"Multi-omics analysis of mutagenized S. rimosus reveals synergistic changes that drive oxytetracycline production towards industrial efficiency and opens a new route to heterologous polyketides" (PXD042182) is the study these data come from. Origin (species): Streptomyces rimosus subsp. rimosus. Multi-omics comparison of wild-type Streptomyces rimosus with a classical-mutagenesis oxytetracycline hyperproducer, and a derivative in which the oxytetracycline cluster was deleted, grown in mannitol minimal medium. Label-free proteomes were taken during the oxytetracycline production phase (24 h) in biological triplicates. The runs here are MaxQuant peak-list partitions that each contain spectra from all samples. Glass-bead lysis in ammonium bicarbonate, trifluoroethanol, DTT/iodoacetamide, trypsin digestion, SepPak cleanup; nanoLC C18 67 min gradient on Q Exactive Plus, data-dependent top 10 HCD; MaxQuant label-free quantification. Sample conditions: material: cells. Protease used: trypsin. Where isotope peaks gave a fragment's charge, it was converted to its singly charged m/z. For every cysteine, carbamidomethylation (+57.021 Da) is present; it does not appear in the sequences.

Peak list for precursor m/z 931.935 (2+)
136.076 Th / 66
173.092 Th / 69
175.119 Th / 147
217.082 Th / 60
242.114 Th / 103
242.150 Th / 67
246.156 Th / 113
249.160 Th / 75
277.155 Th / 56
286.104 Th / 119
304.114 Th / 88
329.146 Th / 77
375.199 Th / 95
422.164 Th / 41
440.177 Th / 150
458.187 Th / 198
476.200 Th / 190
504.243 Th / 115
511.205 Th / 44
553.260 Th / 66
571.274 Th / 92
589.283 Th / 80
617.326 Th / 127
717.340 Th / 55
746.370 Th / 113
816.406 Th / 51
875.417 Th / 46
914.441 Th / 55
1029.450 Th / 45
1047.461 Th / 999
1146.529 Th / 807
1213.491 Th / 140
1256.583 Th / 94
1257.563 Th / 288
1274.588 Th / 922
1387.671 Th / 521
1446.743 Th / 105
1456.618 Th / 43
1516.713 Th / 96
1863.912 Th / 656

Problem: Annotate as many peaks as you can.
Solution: 175.119 [y(1)] | 246.156 [y(2)] | 375.199 [y(3)] | 504.243 [y(4)] | 617.326 [y(5)] | 746.370 [y(6)] | 875.417 [y(7)] | 1047.461 [y(9)] | 1146.529 [y(10)] | 1274.588 [y(11)] | 1387.671 [y(12)] | 1516.713 [y(13)] | 173.092 [b(2)] | 476.200 [b(5)] | 589.283 [b(6)] | 717.340 [b(7)] | 816.406 [b(8)] | 1029.450 [y(9)-H2O] | 1256.583 [y(11)-H2O] | 1257.563 [y(11)-NH3] | 242.114 [b(3)-H2O] | 329.146 [b(4)-H2O] | 458.187 [b(5)-H2O] | 571.274 [b(6)-H2O] | 217.082 [int. SE] | 242.150 [int. IQ] | 286.104 [int. SSE-H2O] | 304.114 [int. SSE]

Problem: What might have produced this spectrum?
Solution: {"ATSSEIQVDGEEIEEAR": "very strong, 99%"}

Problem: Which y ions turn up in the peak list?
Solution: y1, y2, y3, y4, y5, y6, y7, y9, y10, y11, y12 and y13.

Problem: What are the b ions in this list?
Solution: b2, b5, b6, b7 and b8.